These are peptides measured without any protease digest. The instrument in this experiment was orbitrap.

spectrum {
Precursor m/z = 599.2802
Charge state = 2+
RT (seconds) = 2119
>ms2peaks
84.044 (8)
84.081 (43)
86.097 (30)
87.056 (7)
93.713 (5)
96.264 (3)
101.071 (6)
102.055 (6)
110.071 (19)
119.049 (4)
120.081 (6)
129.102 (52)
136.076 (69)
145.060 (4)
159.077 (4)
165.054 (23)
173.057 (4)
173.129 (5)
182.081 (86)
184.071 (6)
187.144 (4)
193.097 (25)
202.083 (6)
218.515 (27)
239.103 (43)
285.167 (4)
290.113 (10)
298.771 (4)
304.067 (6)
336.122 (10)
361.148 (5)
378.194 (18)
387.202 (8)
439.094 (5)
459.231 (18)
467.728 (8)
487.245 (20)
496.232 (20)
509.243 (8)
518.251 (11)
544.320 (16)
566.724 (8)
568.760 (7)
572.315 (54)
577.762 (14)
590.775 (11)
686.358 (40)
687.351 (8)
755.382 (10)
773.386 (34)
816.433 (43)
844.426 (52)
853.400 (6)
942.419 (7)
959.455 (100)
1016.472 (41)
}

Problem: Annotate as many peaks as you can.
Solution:
- immonium Q-NH3, 84.044
- immonium L/I, 86.097
- immonium N, 87.056
- immonium Q, 101.071
- immonium Y, 136.076
- internal DG-CO, 145.060
- internal SA, 159.077
- internal DG, 173.057
- y1, 182.081
- internal NS-H2O, 184.071
- internal NS, 202.083
- y2, 239.103
- b2, 285.167
- y3-H2O, 336.122
- b7-H2O^2, 378.194
- b7^2, 387.202
- b4, 459.231
- a5, 544.320
- b5, 572.315
- b6, 686.358
- b7-H2O, 755.382
- b7, 773.386
- a8, 816.433
- b8, 844.426
- b9-NH3, 942.419
- b9, 959.455
- b10, 1016.472

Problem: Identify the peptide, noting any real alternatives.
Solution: RQSSINSADGY
Probability correct: 99%

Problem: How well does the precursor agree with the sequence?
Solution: From the calculated m/z, 599.2784, an error of +3.1 ppm follows.

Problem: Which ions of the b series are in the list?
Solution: b2, b4, b5, b6, b7, b8, b9 and b10.

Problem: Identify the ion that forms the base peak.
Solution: The annotation at m/z 959.455 is b9, which stands for the first 9 residues (RQSSINSAD), charge 1+.